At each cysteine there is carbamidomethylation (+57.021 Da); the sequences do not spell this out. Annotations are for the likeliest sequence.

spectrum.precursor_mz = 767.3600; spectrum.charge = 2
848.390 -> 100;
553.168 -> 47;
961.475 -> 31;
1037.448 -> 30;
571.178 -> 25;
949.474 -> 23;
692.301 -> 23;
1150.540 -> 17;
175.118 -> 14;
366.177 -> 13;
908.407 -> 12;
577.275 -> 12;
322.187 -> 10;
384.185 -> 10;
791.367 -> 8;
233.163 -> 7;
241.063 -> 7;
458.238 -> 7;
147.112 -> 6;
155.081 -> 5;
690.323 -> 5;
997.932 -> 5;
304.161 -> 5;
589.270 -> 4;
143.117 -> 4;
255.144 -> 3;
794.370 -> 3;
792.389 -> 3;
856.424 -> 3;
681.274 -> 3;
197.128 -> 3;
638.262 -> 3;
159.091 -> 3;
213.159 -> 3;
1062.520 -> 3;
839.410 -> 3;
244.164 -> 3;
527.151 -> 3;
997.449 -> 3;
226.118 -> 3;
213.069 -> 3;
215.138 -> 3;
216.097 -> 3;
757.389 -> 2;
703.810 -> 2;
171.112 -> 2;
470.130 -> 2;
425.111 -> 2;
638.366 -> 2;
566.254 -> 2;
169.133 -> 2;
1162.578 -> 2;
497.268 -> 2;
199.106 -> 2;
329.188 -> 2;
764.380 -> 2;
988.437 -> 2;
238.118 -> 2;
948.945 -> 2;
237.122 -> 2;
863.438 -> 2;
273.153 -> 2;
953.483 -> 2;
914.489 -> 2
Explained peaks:
b2 155.081
y1 175.118
b3-H2O 238.118
y2 322.187
b4-H2O 366.177
b4 384.185
b5 497.268
y4 566.254
y5 681.274
y11 2+ 690.323
y6 794.370
y7 908.407
y8 1037.448
y9 1150.540
Proposed peptides:
1. [Delta:H(2)C(2)]-AGTQIENIDEDFR (0.85)
PTMs: an acetaldehyde adduct on the N-terminus; Share of listed intensity explained: 25%; Backbone bonds with an ion: 9 of 12; Species: Homo sapiens; Order taken from the database: A1-G2, T3-Q4, E10-D11

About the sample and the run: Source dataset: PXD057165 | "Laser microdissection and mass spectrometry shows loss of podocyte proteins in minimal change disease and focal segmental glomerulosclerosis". organism=Homo sapiens. Recorded for this sample: material: kidney glomeruli (laser-microdissected, FFPE biopsy); clinical group: membranous nephropathy. Enzymatic digestion was performed using trypsin. Measured on Q Exactive.